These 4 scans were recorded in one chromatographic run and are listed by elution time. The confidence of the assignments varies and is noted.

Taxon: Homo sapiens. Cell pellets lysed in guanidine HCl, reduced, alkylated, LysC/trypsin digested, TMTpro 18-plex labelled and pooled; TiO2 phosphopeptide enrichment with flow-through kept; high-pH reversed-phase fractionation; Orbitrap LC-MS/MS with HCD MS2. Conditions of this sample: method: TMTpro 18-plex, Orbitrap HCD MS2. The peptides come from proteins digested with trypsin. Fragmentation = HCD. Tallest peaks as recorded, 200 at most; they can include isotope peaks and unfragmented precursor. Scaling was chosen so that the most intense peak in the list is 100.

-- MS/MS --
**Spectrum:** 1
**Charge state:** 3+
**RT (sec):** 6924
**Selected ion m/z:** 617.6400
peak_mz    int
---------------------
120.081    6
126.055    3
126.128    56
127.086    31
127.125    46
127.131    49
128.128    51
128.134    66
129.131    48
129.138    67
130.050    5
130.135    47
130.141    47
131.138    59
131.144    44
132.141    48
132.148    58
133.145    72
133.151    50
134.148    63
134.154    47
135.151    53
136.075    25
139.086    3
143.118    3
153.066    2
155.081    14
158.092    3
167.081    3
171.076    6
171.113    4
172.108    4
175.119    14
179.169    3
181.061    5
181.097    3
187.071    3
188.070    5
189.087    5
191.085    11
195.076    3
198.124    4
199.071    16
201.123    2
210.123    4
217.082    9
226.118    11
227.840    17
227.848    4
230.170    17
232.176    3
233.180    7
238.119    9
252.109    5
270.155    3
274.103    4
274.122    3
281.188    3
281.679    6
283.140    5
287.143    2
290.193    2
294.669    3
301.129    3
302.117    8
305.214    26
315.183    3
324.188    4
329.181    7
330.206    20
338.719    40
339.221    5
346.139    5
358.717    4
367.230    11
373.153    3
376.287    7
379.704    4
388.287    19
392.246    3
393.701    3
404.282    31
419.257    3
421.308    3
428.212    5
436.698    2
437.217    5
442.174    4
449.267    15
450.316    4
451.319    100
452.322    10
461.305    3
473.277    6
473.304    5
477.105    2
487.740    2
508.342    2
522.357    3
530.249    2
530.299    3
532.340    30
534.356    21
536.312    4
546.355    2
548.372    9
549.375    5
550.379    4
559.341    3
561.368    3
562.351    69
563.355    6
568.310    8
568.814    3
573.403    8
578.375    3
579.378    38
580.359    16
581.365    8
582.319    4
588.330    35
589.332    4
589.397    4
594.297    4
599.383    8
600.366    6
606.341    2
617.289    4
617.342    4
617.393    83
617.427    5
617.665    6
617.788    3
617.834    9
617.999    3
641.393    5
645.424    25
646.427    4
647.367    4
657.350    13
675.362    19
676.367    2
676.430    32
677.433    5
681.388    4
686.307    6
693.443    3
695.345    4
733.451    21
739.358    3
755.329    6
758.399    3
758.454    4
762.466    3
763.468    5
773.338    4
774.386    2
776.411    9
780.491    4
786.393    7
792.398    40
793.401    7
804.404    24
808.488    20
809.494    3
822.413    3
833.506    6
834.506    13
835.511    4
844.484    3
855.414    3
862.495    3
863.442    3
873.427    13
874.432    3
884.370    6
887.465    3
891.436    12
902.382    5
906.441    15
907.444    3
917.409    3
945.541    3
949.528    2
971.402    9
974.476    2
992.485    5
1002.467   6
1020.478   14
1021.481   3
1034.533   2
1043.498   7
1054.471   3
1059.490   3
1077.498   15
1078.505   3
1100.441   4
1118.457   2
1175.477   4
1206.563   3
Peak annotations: [(451.319, "y1"), (579.378, "y2"), (290.193, "y2++"), (676.430, "y3"), (338.719, "y3++"), (733.451, "y4"), (367.230, "y4++"), (862.495, "y5"), (949.528, "y6"), (404.282, "b1"), (686.307, "b3"), (773.338, "b4"), (902.382, "b5"), (1118.457, "b7"), (1175.477, "b8"), (561.368, "y2-H2O"), (562.351, "y2-NH3"), (281.679, "y2-NH3++"), (330.206, "y3-NH3++"), (358.717, "y4-NH3++"), (844.484, "y5-H2O"), (473.304, "b2-H3PO4"), (588.330, "b3-H3PO4"), (675.362, "b4-H3PO4"), (755.329, "b4-H2O"), (804.404, "b5-H3PO4"), (884.370, "b5-H2O"), (891.436, "b6-H3PO4"), (971.402, "b6-H2O"), (1020.478, "b7-H3PO4"), (1100.441, "b7-H2O"), (1077.498, "b8-H3PO4"), (376.287, "a1"), (127.086, "internal-GP-CO"), (155.081, "internal-GP"), (187.071, "internal-EG"), (189.087, "internal-SE-CO"), (198.124, "internal-PQ-CO"), (199.071, "internal-SE-H2O"), (217.082, "internal-SE"), (226.118, "internal-PQ"), (274.103, "internal-SEG"), (283.140, "internal-GPQ"), (305.214, "intact tag"), (126.128, "reporter ion"), (127.125, "reporter ion"), (127.131, "reporter ion"), (128.128, "reporter ion"), (128.134, "reporter ion"), (129.131, "reporter ion"), (129.138, "reporter ion"), (130.135, "reporter ion"), (130.141, "reporter ion"), (131.138, "reporter ion"), (131.144, "reporter ion"), (132.141, "reporter ion"), (132.148, "reporter ion"), (133.145, "reporter ion"), (133.151, "reporter ion"), (134.148, "reporter ion"), (134.154, "reporter ion"), (135.151, "reporter ion"), (339.221, "y3++ isotope"), (452.322, "y1 isotope"), (563.355, "y2-NH3 isotope"), (589.332, "b3-H3PO4 isotope"), (676.367, "b4-H3PO4 isotope"), (677.433, "y3 isotope"), (1021.481, "b7-H3PO4 isotope"), (1078.505, "b8-H3PO4 isotope")]
First choice: (tmtpro)-VS(ph)DSESEGPQK(tmtpro) 0.99

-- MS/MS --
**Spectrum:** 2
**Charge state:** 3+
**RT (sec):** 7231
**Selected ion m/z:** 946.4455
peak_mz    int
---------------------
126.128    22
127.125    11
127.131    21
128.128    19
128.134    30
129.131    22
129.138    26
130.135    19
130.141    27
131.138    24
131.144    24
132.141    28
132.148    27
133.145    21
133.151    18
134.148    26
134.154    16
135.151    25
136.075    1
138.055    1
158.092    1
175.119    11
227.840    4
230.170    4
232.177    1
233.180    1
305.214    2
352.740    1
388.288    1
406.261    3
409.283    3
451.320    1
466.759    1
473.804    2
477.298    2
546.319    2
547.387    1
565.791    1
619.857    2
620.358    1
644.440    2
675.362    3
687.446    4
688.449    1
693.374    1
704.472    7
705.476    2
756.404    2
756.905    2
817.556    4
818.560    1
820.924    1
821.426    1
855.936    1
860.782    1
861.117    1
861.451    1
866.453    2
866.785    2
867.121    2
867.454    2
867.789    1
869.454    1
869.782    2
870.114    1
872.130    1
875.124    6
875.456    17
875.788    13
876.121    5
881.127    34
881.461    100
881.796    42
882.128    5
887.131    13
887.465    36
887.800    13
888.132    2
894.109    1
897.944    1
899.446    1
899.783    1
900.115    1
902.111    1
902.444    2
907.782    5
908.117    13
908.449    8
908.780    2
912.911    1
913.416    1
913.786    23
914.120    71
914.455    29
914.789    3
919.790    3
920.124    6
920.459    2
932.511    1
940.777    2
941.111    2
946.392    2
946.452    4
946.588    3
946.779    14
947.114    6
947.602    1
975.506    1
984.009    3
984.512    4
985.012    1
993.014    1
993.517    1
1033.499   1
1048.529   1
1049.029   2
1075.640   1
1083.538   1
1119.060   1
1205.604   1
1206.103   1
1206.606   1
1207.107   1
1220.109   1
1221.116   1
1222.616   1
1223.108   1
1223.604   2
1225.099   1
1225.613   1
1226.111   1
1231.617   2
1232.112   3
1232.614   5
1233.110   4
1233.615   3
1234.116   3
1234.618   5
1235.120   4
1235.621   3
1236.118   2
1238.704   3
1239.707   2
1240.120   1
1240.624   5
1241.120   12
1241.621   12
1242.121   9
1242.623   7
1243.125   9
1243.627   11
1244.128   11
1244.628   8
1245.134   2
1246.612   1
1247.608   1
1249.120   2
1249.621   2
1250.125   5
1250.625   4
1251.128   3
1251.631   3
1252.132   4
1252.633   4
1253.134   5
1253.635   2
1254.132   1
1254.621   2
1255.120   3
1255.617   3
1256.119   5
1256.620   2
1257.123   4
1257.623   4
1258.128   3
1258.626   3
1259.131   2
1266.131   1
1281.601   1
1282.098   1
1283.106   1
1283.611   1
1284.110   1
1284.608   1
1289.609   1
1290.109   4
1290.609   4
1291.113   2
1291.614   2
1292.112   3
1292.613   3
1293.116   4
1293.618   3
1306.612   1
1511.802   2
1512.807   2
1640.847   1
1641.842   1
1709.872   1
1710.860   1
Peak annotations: [(175.119, "y1"), (704.472, "y3"), (352.740, "y3++"), (817.556, "y4"), (409.283, "y4++"), (473.804, "y5++"), (1075.640, "y6"), (1238.704, "y7"), (619.857, "y7++"), (1511.802, "y10"), (756.404, "y10++"), (1640.847, "y11"), (820.924, "y11++"), (406.261, "b1"), (477.298, "b2"), (158.092, "y1-NH3"), (687.446, "y3-NH3"), (1709.872, "y12-H3PO4"), (984.009, "y14-H3PO4++"), (1048.529, "y15-H3PO4++"), (546.319, "b3-H3PO4"), (675.362, "b4-H3PO4"), (932.511, "b6-H3PO4"), (466.759, "b6-H3PO4++"), (913.786, "parent-H3PO4+++"), (940.777, "parent-NH3+++"), (136.075, "immonium Y"), (305.214, "intact tag"), (126.128, "reporter ion"), (127.125, "reporter ion"), (127.131, "reporter ion"), (128.128, "reporter ion"), (128.134, "reporter ion"), (129.131, "reporter ion"), (129.138, "reporter ion"), (130.135, "reporter ion"), (130.141, "reporter ion"), (131.138, "reporter ion"), (131.144, "reporter ion"), (132.141, "reporter ion"), (132.148, "reporter ion"), (133.145, "reporter ion"), (133.151, "reporter ion"), (134.148, "reporter ion"), (134.154, "reporter ion"), (135.151, "reporter ion"), (620.358, "y7++ isotope"), (688.449, "y3-NH3 isotope"), (705.476, "y3 isotope"), (756.905, "y10++ isotope"), (818.560, "y4 isotope"), (821.426, "y11++ isotope"), (914.120, "parent-H3PO4+++ isotope"), (914.455, "parent-H3PO4+++ 2nd isotope"), (914.789, "parent-H3PO4+++ 3rd isotope"), (941.111, "parent-NH3+++ isotope"), (984.512, "y14-H3PO4++ isotope"), (985.012, "y14-H3PO4++ 2nd isotope"), (1049.029, "y15-H3PO4++ isotope"), (1239.707, "y7 isotope"), (1512.807, "y10 isotope"), (1641.842, "y11 isotope")]
First choice: (tmtpro)-TAS(ph)ETRS(ph)EGSEYEEIPK(tmtpro)R 0.85; or (tmtpro)-TASET(ph)RS(ph)EGSEYEEIPK(tmtpro)R 0.10

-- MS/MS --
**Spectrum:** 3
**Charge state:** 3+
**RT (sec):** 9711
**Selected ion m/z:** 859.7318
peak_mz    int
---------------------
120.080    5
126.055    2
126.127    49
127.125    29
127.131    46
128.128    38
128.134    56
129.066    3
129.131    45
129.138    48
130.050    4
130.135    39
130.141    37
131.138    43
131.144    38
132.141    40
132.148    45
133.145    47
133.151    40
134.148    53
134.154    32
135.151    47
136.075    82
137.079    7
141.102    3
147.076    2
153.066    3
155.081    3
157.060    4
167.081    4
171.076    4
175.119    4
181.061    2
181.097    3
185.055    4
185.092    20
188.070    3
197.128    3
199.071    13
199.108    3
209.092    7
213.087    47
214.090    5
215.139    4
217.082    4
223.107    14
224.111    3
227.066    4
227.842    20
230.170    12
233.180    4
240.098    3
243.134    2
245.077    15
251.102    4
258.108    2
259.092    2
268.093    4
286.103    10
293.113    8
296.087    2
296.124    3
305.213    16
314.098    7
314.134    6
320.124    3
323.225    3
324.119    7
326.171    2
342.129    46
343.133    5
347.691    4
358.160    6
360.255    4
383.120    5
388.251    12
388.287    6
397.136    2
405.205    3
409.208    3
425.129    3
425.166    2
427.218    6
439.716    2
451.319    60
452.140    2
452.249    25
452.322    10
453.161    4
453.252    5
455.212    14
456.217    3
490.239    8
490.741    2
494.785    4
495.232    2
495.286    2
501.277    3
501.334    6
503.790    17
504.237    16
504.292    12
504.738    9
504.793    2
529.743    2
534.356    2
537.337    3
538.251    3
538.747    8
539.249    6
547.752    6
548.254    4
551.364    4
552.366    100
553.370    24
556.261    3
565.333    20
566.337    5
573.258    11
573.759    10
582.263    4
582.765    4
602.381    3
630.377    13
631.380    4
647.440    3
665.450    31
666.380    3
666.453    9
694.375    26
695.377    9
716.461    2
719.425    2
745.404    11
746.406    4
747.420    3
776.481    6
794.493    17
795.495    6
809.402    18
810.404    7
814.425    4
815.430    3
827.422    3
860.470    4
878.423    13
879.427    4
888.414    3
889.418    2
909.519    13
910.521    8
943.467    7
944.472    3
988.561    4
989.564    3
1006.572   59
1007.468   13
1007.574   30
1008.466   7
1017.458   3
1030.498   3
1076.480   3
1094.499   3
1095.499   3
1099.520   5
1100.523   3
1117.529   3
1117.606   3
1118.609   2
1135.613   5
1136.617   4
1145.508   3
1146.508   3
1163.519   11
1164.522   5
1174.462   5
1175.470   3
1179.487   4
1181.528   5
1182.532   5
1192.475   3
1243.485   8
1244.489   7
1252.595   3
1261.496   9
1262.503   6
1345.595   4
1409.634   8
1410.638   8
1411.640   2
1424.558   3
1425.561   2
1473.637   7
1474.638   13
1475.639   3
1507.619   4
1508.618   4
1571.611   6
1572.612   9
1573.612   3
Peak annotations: [(451.319, "y1"), (552.366, "y2"), (665.450, "y3"), (794.493, "y4"), (909.519, "y5"), (1006.572, "y6"), (503.790, "y6++"), (1135.613, "y7"), (452.249, "b1"), (565.333, "b2"), (694.375, "b3"), (809.402, "b4"), (1192.475, "b7"), (1571.611, "b10"), (534.356, "y2-H2O"), (647.440, "y3-H2O"), (776.481, "y4-H2O"), (988.561, "y6-H2O"), (494.785, "y6-H2O++"), (1117.606, "y7-H2O"), (501.334, "b2-CH4SO"), (630.377, "b3-CH4SO"), (745.404, "b4-CH4SO"), (878.423, "b5-H3PO4"), (1007.468, "b6-H3PO4"), (1094.499, "b7-H3PO4"), (1174.462, "b7-H2O"), (1181.528, "b8-H3PO4"), (1261.496, "b8-H2O"), (1424.558, "b9-H2O"), (1473.637, "b10-H3PO4"), (1507.619, "b10-CH4SO"), (537.337, "a2"), (666.380, "a3"), (185.092, "internal-PD-CO"), (197.128, "internal-LT-H2O"), (199.071, "internal-ES-H2O"), (213.087, "internal-PD"), (215.139, "internal-LT"), (217.082, "internal-ES"), (223.107, "internal-SY-CO"), (227.066, "internal-ED-H2O"), (243.134, "internal-LE"), (245.077, "internal-ED"), (251.102, "internal-SY"), (293.113, "internal-YE"), (324.119, "internal-EPD-H2O"), (342.129, "internal-EPD"), (358.160, "internal-LED"), (455.212, "internal-PDEL"), (556.261, "internal-PDELT"), (136.075, "immonium Y"), (305.213, "intact tag"), (126.127, "reporter ion"), (127.125, "reporter ion"), (127.131, "reporter ion"), (128.128, "reporter ion"), (128.134, "reporter ion"), (129.131, "reporter ion"), (129.138, "reporter ion"), (130.135, "reporter ion"), (130.141, "reporter ion"), (131.138, "reporter ion"), (131.144, "reporter ion"), (132.141, "reporter ion"), (132.148, "reporter ion"), (133.145, "reporter ion"), (133.151, "reporter ion"), (134.148, "reporter ion"), (134.154, "reporter ion"), (135.151, "reporter ion"), (137.079, "immonium Y isotope"), (214.090, "internal-PD isotope"), (224.111, "internal-SY-CO isotope"), (343.133, "internal-EPD isotope"), (452.322, "y1 isotope"), (453.252, "b1 isotope"), (456.217, "internal-PDEL isotope"), (495.286, "y6-H2O++ isotope"), (504.292, "y6++ isotope"), (504.793, "y6++ 2nd isotope"), (553.370, "y2 isotope"), (566.337, "b2 isotope"), (631.380, "b3-CH4SO isotope"), (666.453, "y3 isotope"), (695.377, "b3 isotope"), (746.406, "b4-CH4SO isotope"), (795.495, "y4 isotope"), (810.404, "b4 isotope"), (879.427, "b5-H3PO4 isotope"), (910.521, "y5 isotope"), (989.564, "y6-H2O isotope"), (1007.574, "y6 isotope"), (1008.466, "b6-H3PO4 isotope"), (1095.499, "b7-H3PO4 isotope"), (1118.609, "y7-H2O isotope"), (1136.617, "y7 isotope"), (1175.470, "b7-H2O isotope"), (1182.532, "b8-H3PO4 isotope"), (1262.503, "b8-H2O isotope"), (1425.561, "b9-H2O isotope"), (1474.638, "b10-H3PO4 isotope"), (1475.639, "b10-H3PO4 2nd isotope"), (1508.618, "b10-CH4SO isotope"), (1572.612, "b10 isotope"), (1573.612, "b10 2nd isotope")]
First choice: (tmtpro)-M(ox)LEDS(ph)ESSYEPDELTK(tmtpro) 0.99

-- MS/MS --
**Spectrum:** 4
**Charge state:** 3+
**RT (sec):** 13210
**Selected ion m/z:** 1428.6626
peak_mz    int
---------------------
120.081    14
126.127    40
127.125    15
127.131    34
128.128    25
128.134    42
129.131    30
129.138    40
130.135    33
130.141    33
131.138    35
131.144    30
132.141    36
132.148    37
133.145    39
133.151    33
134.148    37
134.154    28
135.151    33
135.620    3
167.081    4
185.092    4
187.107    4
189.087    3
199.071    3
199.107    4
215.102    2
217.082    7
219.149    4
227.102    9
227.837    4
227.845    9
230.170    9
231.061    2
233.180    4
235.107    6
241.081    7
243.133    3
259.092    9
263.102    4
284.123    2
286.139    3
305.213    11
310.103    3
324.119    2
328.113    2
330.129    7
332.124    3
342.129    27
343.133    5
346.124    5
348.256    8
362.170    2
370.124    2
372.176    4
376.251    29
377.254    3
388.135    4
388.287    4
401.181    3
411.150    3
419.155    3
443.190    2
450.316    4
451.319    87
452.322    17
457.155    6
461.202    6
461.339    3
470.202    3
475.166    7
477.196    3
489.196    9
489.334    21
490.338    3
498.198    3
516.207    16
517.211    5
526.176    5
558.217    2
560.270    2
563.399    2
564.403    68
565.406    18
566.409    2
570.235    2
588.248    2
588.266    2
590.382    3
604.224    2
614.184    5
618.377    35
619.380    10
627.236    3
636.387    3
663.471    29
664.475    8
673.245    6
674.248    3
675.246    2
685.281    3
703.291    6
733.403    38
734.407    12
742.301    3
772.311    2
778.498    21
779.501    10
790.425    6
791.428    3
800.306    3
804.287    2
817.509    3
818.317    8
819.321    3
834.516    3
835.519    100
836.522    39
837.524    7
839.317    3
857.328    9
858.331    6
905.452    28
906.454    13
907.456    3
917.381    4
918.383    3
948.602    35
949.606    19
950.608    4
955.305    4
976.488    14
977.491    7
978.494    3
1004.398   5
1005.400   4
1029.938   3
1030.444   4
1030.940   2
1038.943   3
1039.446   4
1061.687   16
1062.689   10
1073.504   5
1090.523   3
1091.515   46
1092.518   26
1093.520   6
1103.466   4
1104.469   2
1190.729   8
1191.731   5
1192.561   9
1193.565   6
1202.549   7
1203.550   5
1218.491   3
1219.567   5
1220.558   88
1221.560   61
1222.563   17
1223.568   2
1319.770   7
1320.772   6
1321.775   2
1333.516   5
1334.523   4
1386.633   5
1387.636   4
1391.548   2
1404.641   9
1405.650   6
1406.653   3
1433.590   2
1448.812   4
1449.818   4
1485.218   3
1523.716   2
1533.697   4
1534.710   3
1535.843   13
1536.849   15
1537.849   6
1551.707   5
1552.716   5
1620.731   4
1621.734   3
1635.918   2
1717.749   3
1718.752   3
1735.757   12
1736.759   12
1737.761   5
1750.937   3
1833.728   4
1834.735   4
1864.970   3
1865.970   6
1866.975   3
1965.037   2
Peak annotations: [(451.319, "y1"), (564.403, "y2"), (663.471, "y3"), (778.498, "y4"), (835.519, "y5"), (948.602, "y6"), (1061.687, "y7"), (1190.729, "y8"), (1319.770, "y9"), (1448.812, "y10"), (1535.843, "y11"), (1864.970, "y14"), (376.251, "b1"), (489.334, "b2"), (618.377, "b3"), (1090.523, "b8"), (1219.567, "b9"), (817.509, "y5-H2O"), (1073.504, "b8-NH3"), (1202.549, "b9-NH3"), (1386.633, "b11-NH3"), (1533.697, "b12-NH3"), (348.256, "a1"), (461.339, "a2"), (590.382, "a3"), (167.081, "internal-PS-H2O"), (185.092, "internal-PS"), (187.107, "internal-VS"), (189.087, "internal-SE-CO"), (199.071, "internal-SE-H2O"), (199.107, "internal-EP-CO"), (215.102, "internal-VD"), (217.082, "internal-SE"), (227.102, "internal-EP"), (231.061, "internal-DD"), (235.107, "internal-SF"), (241.081, "internal-EE-H2O"), (243.133, "internal-LE"), (259.092, "internal-EE"), (263.102, "internal-DF"), (286.139, "internal-LGD"), (324.119, "internal-DEP-H2O"), (328.113, "internal-SEE-H2O"), (330.129, "internal-VDD"), (342.129, "internal-DEP"), (346.124, "internal-SEE"), (362.170, "internal-DFV"), (370.124, "internal-EEE-H2O"), (372.176, "internal-EEL"), (388.135, "internal-EEE"), (457.155, "internal-DPED"), (461.202, "internal-EPSF"), (475.166, "internal-SEEE"), (477.196, "internal-DFVD"), (489.196, "internal-PEDF"), (588.266, "internal-PEDFV"), (614.184, "internal-PSFS(ph)D"), (703.291, "internal-PEDFVD"), (120.081, "immonium F"), (305.213, "intact tag"), (126.127, "reporter ion"), (127.125, "reporter ion"), (127.131, "reporter ion"), (128.128, "reporter ion"), (128.134, "reporter ion"), (129.131, "reporter ion"), (129.138, "reporter ion"), (130.135, "reporter ion"), (130.141, "reporter ion"), (131.138, "reporter ion"), (131.144, "reporter ion"), (132.141, "reporter ion"), (132.148, "reporter ion"), (133.145, "reporter ion"), (133.151, "reporter ion"), (134.148, "reporter ion"), (134.154, "reporter ion"), (135.151, "reporter ion"), (343.133, "internal-DEP isotope"), (377.254, "b1 isotope"), (452.322, "y1 isotope"), (490.338, "b2 isotope"), (565.406, "y2 isotope"), (566.409, "y2 2nd isotope"), (619.380, "b3 isotope"), (664.475, "y3 isotope"), (779.501, "y4 isotope"), (836.522, "y5 isotope"), (837.524, "y5 2nd isotope"), (949.606, "y6 isotope"), (950.608, "y6 2nd isotope"), (1062.689, "y7 isotope"), (1191.731, "y8 isotope"), (1203.550, "b9-NH3 isotope"), (1320.772, "y9 isotope"), (1321.775, "y9 2nd isotope"), (1387.636, "b11-NH3 isotope"), (1449.818, "y10 isotope"), (1534.710, "b12-NH3 isotope"), (1536.849, "y11 isotope"), (1537.849, "y11 2nd isotope"), (1865.970, "y14 isotope"), (1866.975, "y14 2nd isotope")]
First choice: (tmtpro)-ALENGDADEPSFS(ph)DPEDFVDDVSEEELLGDVLK(tmtpro) 0.55; or (tmtpro)-ALENGDADEPS(ph)FSDPEDFVDDVSEEELLGDVLK(tmtpro) 0.45